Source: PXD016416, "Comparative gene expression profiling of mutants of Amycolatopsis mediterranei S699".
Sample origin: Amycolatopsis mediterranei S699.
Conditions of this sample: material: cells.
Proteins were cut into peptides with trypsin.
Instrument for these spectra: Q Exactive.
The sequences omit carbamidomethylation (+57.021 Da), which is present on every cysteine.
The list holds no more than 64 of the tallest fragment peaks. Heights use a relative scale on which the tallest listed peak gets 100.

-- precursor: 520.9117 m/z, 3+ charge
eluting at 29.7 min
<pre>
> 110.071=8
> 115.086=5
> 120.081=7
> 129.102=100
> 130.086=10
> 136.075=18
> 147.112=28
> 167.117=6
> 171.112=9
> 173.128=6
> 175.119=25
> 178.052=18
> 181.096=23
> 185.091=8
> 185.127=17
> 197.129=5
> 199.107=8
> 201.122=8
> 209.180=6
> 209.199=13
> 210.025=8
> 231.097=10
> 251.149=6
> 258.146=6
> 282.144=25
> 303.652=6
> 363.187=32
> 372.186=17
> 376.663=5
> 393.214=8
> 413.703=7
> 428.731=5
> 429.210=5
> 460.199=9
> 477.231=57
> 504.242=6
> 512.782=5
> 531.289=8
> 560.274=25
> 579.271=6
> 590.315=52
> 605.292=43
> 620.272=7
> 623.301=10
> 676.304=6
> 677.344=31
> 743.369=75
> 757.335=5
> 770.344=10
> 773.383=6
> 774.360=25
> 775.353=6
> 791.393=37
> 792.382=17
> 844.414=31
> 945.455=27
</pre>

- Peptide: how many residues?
  Residues: 13.

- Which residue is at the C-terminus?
  K (lysine).

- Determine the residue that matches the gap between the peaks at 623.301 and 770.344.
  The match is methionine (M) with oxidation: gap 147.043, residue mass 147.035.

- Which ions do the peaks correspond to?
  y(1)-H2O+ = 129.102, y(4)+ = 477.231, y(5)+ = 590.315, b(5)-H2O+ = 605.292, y(7)+ = 791.393, y(3)+ = 363.187, y(6)+ = 677.344, y(1)+ = 147.112, y(7)-NH3+ = 774.360, imm. Y = 136.075, b(5)+ = 623.301, y(1)-NH3+ = 130.086, b(6)+ = 770.344, internal TE = 231.097, y(4)-NH3+ = 460.199, b(3)+ = 393.214, internal SL = 201.122, y(7)-H2O+ = 773.383, internal SL-CO = 173.128, b(4)-H2O+ = 504.242, y(2)-H2O+ = 258.146, internal NSLN = 429.210, b(6)-H2O++ = 376.663

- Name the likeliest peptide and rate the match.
  KYTETM(ox)NSLNSEK
Confidence in the match: almost certain
Next best: -

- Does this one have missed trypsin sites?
  Count: 1. Location: after K1.